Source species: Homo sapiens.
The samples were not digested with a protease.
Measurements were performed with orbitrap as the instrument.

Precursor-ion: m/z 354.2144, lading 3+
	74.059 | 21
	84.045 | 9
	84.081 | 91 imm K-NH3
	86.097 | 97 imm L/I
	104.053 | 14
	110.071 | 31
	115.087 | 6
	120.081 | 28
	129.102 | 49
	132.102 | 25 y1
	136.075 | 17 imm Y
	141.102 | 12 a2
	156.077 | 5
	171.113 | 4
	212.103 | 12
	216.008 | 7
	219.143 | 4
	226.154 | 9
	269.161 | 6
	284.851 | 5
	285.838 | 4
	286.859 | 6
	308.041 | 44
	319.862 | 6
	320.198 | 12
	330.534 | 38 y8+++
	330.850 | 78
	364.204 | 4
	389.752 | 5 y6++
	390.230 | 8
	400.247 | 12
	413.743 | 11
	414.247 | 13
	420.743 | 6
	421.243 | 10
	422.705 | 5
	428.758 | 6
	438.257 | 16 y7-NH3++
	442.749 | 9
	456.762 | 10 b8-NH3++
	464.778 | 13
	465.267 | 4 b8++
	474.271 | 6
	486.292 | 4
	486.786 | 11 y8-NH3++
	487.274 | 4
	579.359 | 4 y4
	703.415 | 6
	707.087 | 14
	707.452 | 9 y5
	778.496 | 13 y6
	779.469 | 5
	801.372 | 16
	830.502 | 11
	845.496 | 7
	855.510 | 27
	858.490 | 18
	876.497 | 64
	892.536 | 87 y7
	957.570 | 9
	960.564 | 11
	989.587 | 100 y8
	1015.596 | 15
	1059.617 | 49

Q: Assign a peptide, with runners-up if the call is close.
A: APNAKRKYL
Match confidence: confident